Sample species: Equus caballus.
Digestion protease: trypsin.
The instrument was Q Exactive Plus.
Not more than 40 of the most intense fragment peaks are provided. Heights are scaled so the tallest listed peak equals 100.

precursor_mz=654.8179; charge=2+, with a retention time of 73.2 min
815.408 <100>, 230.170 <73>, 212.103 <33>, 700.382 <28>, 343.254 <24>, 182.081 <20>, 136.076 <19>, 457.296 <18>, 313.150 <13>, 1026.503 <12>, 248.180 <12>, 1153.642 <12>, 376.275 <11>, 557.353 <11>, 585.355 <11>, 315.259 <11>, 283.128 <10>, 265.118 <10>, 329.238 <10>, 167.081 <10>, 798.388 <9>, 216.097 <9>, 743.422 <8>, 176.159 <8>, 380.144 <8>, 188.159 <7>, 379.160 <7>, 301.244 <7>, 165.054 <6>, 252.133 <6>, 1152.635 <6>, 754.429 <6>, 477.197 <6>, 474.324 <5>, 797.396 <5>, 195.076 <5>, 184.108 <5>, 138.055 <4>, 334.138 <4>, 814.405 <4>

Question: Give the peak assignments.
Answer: 182.08 -> y1, 283.13 -> y2, 343.25 -> b1, 457.30 -> b2, 585.36 -> b3, 700.38 -> b4, 815.41 -> b5, 1026.50 -> b7, 265.12 -> y2-H2O, 379.16 -> y3-H2O, 380.14 -> y3-NH3, 477.20 -> y4-NH3, 797.40 -> b5-H2O, 798.39 -> b5-NH3, 315.26 -> a1, 184.11 -> internal PN-CO, 212.10 -> internal PN, 216.10 -> internal NT, 313.15 -> internal PNT, 136.08 -> Y immonium, 230.17 -> whole tag

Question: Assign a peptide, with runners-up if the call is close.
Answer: [TMT6plex]-LNQDDPNTY [firm, 99%]

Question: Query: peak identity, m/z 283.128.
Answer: The peak at m/z 283.128 is the ion y2, which here means the last 2 residues (TY), charge 1+.

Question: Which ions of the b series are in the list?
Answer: b1, b2, b3, b4, b5 and b7.

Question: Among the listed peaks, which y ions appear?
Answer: y1 and y2.

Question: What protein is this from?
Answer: Deoxyribonuclease-1 (DNASE1, Q4AEE3), residues 77 to 85.